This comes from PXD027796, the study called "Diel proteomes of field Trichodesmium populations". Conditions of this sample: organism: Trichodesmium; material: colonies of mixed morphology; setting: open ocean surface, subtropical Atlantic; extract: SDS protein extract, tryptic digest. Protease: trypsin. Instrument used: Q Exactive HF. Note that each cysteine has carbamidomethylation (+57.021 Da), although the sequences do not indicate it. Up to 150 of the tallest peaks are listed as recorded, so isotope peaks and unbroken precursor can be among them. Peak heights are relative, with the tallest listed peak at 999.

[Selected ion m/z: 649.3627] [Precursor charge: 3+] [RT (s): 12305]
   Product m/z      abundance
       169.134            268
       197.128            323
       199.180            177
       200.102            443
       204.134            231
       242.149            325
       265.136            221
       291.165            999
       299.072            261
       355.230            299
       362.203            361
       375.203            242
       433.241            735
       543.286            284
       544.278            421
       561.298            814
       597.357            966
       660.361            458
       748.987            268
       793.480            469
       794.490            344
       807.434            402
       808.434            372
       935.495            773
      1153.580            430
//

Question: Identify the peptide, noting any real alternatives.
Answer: {"QILIEPVFAQFVQAASGK": 0.99}

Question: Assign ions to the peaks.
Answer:
169.13	PV-CO internal
197.13	PV internal
200.10	AQ internal
204.13	y2
242.15	b2
291.17	y3
355.23	b3
362.20	y4
375.20	QFV internal
433.24	y5
543.29	y6-H2O
544.28	y6-NH3
561.30	y6
597.36	b5
660.36	y7
793.48	b7
794.49	b7 13C
807.43	y8
808.43	y8 13C
935.50	y9
1153.58	y11

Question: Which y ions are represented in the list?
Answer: y2, y3, y4, y5, y6, y7, y8, y9 and y11.

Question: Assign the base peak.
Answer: Identity of m/z 291.165: y3 - the last 3 residues (SGK), charge 1+.